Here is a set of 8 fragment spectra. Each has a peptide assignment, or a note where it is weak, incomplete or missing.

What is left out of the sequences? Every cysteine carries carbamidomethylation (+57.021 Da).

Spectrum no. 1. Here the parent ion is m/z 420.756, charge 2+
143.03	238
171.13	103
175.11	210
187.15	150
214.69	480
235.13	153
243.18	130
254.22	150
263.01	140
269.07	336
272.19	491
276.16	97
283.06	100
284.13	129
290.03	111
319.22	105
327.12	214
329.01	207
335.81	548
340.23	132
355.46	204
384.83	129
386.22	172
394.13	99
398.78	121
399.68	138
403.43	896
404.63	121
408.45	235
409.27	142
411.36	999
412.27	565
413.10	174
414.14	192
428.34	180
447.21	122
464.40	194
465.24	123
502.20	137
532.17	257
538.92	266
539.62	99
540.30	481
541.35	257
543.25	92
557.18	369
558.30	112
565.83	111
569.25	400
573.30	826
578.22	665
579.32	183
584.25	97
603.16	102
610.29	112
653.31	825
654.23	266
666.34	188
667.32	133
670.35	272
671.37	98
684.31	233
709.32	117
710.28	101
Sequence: GIIERPR [0.70]
Ions assigned: 143.03 -> a2 | 171.13 -> b2 | 175.11 -> y1 | 254.22 -> y2-H2O | 272.19 -> y2 | 284.13 -> b3 | 335.81 -> y5²⁺ | 428.34 -> y3 | 557.18 -> y4 | 558.30 -> y4+i | 569.25 -> b5 | 666.34 -> b6 | 670.35 -> y5 | 671.37 -> y5+i

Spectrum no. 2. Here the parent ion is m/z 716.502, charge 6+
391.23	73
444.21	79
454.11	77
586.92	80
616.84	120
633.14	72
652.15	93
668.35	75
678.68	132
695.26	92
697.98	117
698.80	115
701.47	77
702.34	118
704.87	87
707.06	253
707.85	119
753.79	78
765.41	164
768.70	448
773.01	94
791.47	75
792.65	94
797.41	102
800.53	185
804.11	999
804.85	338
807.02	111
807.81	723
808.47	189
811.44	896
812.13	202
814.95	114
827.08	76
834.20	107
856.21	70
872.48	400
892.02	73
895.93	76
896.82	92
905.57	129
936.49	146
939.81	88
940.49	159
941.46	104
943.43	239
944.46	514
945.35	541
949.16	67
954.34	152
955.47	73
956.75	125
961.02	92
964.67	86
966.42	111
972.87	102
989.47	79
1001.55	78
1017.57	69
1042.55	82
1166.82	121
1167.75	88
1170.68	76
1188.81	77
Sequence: unknown

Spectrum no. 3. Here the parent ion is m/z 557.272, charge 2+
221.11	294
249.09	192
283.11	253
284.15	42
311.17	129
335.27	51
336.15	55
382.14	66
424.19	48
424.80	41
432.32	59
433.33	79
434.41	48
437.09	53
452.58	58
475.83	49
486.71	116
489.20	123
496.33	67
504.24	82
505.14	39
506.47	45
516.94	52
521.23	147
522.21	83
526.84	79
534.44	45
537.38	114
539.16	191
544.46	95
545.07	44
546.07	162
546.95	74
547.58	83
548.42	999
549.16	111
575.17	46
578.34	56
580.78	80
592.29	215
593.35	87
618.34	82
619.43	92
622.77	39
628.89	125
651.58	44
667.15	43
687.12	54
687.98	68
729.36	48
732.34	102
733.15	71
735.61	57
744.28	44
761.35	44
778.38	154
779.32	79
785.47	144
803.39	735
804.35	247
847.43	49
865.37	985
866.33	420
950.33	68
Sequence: YFANWDAVK [0.80]
Ions assigned: 283.11 -> a2 | 311.17 -> b2 | 382.14 -> b3 | 432.32 -> y4 | 496.33 -> b4 | 548.42 -> parent-H2O²⁺ | 618.34 -> y5 | 732.34 -> y6 | 785.47 -> y7-H2O | 803.39 -> y7 | 804.35 -> y7+i

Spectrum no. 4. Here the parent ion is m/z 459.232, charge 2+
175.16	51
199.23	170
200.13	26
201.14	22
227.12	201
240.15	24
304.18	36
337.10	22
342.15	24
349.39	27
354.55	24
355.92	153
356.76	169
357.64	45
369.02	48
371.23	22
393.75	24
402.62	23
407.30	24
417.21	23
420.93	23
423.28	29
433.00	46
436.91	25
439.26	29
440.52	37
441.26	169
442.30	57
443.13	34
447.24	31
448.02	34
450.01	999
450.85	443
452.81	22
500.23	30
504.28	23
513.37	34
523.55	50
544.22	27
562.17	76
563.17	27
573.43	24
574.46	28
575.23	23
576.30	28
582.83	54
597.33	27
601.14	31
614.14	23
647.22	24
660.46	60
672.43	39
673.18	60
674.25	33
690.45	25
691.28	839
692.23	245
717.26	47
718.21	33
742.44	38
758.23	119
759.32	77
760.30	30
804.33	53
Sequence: LLEEEER [0.50] / LIEEEER [0.50]
I/L variants: identical fragment masses.
Ions assigned (best match): 175.16 -> y1 | 199.23 -> a2 | 227.12 -> b2 | 304.18 -> y2 | 450.01 -> parent-H2O²⁺ | 544.22 -> y4-H2O | 562.17 -> y4 | 563.17 -> y4+i | 691.28 -> y5 | 692.23 -> y5+i | 804.33 -> y6

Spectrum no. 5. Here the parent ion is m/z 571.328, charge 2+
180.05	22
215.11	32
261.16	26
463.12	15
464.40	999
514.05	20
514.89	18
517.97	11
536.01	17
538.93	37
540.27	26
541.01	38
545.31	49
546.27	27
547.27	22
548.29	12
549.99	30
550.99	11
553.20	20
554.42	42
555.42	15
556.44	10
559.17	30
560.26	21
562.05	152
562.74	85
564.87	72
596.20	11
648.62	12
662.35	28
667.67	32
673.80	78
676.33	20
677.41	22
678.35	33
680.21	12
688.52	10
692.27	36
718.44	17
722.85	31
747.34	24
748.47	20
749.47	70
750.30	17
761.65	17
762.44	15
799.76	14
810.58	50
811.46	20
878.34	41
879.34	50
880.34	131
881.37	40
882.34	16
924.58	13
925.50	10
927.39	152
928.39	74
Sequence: LTPAAEDLLAK [0.45]
Ions assigned: 215.11 -> b2 | 464.40 -> y9²⁺ | 559.17 -> y5 | 562.05 -> parent-H2O²⁺ | 927.39 -> y9 | 928.39 -> y9+i

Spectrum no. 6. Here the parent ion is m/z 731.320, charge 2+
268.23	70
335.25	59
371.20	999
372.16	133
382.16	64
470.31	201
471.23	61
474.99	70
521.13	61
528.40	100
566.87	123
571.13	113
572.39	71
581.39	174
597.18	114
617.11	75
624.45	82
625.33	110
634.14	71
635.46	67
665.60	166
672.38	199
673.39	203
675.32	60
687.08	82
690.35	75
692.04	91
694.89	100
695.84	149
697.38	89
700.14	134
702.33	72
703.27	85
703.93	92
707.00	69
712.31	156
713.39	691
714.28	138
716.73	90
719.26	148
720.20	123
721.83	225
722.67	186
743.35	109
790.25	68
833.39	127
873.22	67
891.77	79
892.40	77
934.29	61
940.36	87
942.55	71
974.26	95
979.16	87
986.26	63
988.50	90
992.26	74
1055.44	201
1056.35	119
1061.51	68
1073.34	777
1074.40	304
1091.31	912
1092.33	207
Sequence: DDDEDEATTVPVR [0.95]
Ions assigned: 371.20 -> y3 | 372.16 -> y3+i | 470.31 -> y4 | 471.23 -> y4+i | 474.99 -> b4 | 672.38 -> y6 | 719.26 -> b6 | 743.35 -> y7 | 790.25 -> b7 | 873.22 -> b8-H2O | 974.26 -> b9-H2O | 992.26 -> b9 | 1073.34 -> b10-H2O | 1074.40 -> b10-H2O+i | 1091.31 -> b10 | 1092.33 -> b10+i

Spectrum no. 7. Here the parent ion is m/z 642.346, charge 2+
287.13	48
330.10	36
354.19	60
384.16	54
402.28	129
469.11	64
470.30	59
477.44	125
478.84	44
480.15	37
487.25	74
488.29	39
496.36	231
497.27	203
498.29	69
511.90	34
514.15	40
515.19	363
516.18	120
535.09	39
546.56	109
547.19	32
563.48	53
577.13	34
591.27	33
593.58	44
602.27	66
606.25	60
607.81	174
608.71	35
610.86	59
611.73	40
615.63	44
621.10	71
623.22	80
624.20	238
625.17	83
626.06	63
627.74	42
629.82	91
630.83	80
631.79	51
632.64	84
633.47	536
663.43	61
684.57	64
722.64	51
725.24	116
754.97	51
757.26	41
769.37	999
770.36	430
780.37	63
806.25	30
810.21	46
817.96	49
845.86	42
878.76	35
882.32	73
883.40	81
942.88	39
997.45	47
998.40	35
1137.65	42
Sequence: TGQDIPPSVIEK [0.90]
Ions assigned: 287.13 -> b3 | 384.16 -> b4-H2O | 402.28 -> b4 | 487.25 -> a5 | 515.19 -> b5 | 516.18 -> b5+i | 633.47 -> parent-H2O²⁺ | 769.37 -> y7 | 770.36 -> y7+i | 997.45 -> y9 | 998.40 -> y9+i | 1137.65 -> b11

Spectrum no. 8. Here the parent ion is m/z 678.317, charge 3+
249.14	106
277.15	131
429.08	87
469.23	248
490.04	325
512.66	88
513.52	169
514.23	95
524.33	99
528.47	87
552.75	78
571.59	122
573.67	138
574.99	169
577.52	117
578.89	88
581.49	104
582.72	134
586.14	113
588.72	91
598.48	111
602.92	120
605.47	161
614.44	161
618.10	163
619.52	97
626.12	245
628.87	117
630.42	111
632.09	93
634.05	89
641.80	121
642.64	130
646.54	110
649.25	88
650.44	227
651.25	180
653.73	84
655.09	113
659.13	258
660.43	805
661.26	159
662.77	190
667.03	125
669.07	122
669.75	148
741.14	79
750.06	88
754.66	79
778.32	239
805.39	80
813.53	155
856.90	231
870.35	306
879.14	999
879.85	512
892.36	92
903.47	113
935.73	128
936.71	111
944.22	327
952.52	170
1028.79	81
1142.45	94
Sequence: EFSMSGDKPYHKRCYK [0.30]
Ions assigned: 249.14 -> a2 | 277.15 -> b2 | 490.04 -> b9²⁺ | 626.12 -> y4 | 754.66 -> y5 | 879.14 -> y14²⁺ | 944.22 -> b15²⁺ | 952.52 -> y15²⁺ | 1142.45 -> b10

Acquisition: Material from Ceratopteris richardii was analysed. Proteins were cut into peptides with trypsin. These spectra were measured on Orbitrap Fusion. Expect fragment mass errors of up to 0.5 m/z.